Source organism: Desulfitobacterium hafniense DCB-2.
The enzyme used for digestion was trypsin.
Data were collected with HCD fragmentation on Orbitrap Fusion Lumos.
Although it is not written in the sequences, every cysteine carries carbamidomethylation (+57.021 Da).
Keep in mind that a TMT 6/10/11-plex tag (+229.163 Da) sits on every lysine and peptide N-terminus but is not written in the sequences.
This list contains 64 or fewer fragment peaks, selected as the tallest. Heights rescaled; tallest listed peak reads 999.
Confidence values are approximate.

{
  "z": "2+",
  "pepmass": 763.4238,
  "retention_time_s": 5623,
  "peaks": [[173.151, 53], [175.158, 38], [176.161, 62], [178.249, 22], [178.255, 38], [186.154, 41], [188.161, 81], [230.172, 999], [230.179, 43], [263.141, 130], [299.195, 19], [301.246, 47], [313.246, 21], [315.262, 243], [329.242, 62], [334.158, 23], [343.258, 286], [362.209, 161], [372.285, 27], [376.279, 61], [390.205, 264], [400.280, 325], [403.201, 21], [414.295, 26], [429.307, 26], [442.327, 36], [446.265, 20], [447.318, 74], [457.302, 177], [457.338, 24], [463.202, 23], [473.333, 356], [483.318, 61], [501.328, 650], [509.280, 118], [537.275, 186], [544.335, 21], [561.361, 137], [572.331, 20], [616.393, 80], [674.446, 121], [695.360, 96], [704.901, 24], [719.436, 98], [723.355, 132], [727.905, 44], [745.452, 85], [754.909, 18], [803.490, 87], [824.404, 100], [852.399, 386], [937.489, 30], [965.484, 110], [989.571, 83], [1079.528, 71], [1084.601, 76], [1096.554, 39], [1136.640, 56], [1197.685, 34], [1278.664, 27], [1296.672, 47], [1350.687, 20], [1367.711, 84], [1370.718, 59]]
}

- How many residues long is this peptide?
  Residue count: 8.

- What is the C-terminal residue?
  A, that is, alanine.

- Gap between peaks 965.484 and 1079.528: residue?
  Observed difference: 114.044. Matching residue: asparagine (N). Residue mass: 114.043.

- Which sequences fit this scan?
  {"CFWEINKA": 0.99}

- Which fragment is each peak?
  m/z 230.172: intact tag
m/z 852.399: b4
m/z 390.205: b1
m/z 537.275: b2
m/z 362.209: a1
m/z 561.361: y3
m/z 723.355: b3
m/z 674.446: y4
m/z 509.280: a2
m/z 965.484: b5
m/z 824.404: a4
m/z 695.360: a3
m/z 803.490: y5
m/z 989.571: y6
m/z 447.318: y2
m/z 1079.528: b6
m/z 1136.640: y7
m/z 937.489: a5
m/z 429.307: y2-18
m/z 463.202: FWE internal
m/z 544.335: y3-17
m/z 754.909: parent-17(2+)

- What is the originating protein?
  MarR family transcriptional regulator (Dhaf_2006, B8FRC8), residues 53 to 60.

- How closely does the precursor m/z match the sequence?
  Against the calculated m/z of 763.4155, the error is +10.9 ppm.